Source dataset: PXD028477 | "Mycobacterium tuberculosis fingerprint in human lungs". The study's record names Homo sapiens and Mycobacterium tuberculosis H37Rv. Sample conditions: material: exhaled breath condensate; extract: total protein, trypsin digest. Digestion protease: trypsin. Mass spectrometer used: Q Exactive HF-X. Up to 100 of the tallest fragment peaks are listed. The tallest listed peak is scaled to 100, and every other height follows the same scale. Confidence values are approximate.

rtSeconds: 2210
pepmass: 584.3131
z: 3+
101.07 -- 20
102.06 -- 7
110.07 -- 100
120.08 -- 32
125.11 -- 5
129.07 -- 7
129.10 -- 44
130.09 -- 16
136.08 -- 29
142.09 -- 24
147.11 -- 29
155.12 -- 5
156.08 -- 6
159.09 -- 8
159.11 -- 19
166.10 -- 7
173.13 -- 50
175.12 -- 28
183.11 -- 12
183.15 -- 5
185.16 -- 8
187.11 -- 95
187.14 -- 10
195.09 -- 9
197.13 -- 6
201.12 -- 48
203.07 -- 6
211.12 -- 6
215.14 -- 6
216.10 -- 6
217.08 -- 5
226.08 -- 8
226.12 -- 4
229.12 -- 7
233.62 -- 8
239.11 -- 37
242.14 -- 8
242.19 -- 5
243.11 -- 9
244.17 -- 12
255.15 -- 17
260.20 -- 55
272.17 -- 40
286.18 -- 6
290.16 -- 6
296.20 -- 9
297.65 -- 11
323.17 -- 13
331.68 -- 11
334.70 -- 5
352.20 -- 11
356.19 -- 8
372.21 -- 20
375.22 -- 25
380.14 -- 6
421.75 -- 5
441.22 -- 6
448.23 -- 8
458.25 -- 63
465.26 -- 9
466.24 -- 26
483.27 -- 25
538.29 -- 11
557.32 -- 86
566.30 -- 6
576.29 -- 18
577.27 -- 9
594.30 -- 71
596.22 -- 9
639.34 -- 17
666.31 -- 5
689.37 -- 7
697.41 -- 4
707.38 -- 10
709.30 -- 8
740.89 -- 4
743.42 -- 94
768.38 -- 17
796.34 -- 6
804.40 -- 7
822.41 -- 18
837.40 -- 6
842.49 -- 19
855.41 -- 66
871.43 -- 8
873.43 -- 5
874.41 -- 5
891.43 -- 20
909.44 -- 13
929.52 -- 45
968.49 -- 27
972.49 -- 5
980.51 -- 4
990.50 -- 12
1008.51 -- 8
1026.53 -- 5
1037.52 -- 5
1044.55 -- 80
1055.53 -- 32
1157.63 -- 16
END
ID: HTLNQIDSVK(+58.01)VWPR - 75%
Observed mass: 1749.917 Da
Peaks accounted for:
110.07,imm H
187.11,SV internal
743.42,y5
557.32,y4
1044.55,y8
594.30,b5
458.25,y3
201.12,ID-CO internal
929.52,y7
272.17,y2
239.11,b2
175.12,y1
466.24,b4
372.21,y5 2+
101.07,imm Q
891.43,b8-H2O
842.49,y6
159.11,SV-CO internal
576.29,b5-H2O
822.41,b7
255.15,y2-NH3
1157.63,y9
909.44,b8
990.50,b9-H2O
352.20,b3
297.65,b5 2+
187.14,TL-CO internal
707.38,b6
465.26,y7 2+
243.11,NQ internal
577.27,b5-NH3
233.62,b4 2+
1008.51,b9
356.19,LNQ internal
448.23,b4-H2O
159.09,imm W
229.12,ID internal
689.37,b6-H2O
804.40,b7-H2O
441.22,y3-NH3
203.07,DS internal
215.14,TL internal
197.13,TL-H2O internal
566.30,a5
286.18,VK(+58.01) internal
211.12,a2
1026.53,y8-H2O
421.75,y6 2+
980.51,a9